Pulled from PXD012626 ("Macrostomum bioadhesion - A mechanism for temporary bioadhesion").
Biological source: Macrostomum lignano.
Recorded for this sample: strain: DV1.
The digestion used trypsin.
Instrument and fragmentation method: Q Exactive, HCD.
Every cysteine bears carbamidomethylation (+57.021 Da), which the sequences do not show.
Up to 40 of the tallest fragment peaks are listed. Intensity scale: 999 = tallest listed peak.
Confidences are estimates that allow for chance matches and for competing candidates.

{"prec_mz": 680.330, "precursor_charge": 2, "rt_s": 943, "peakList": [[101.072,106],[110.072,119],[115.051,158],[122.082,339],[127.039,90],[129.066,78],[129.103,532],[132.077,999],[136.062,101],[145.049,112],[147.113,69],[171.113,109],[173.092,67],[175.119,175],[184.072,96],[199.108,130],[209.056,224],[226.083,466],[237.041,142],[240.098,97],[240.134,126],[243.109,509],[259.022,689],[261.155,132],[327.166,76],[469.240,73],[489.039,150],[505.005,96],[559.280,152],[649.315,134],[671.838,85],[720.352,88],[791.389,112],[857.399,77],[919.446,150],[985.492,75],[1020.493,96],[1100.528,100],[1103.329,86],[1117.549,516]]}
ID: NQPTGAAASTAEKN [99%]
Intensity explained: 37%
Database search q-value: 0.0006
Precursor neutral mass: 1358.645 Da
Interpreted peaks: 101.072 -> imm(Q); 115.051 -> y1-H2O; 226.083 -> b2-NH3; 243.109 -> b2; 261.155 -> y2; 327.166 -> int. QPT; 469.240 -> int. PTGAAA; 559.280 -> y12^2+; 649.315 -> y6; 720.352 -> y7; 791.389 -> y8; 919.446 -> y10; 1020.493 -> y11; 1100.528 -> y12-NH3; 1117.549 -> y12